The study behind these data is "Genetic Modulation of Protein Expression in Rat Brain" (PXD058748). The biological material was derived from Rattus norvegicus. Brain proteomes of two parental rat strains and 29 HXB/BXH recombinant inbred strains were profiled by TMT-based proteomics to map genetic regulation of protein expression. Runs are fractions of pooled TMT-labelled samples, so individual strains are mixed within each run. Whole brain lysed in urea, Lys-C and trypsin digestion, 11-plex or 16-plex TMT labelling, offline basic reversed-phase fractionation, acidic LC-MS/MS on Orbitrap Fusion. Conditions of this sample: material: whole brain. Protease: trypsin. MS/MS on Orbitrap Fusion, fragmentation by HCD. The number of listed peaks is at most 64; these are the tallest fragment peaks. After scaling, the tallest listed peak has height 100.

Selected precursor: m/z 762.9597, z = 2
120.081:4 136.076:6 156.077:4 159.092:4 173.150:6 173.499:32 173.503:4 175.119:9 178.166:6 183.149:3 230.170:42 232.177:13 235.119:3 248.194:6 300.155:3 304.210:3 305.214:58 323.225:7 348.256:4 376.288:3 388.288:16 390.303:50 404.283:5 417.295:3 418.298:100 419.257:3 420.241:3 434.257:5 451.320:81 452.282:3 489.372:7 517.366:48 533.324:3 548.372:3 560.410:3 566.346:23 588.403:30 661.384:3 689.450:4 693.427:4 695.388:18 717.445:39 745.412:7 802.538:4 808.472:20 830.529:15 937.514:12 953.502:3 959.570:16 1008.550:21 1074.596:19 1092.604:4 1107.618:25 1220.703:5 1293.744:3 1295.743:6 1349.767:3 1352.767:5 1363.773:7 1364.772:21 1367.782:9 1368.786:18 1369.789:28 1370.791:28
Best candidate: (tmtpro)-IVAELEDK(tmtpro), probability 99%
Modifications: a TMTpro tag on the N-terminus and a TMTpro tag on K8 | Elemental formula: C56[13C]14H119N11[15N]4O21 | Theoretical neutral mass: 1523.9056 Da | Protein: von Willebrand factor A domain-containing protein 5A (Vwa5al1, D4A1U8) | Location: 190-197 | Order not fixed by the main ion series: none
Labelled peaks:
mz,ion
300.155,internal-VAE
305.214,tag ion
390.303,a1+
418.298,b1+
451.320,y1+
489.372,a2+
517.366,b2+
560.410,a3+
566.346,y2+
588.403,b3+
689.450,a4+
695.388,y3+
717.445,b4+
802.538,a5+
808.472,y4+
830.529,b5+
937.514,y5+
959.570,b6+
1008.550,y6+
1074.596,b7+
1107.618,y7+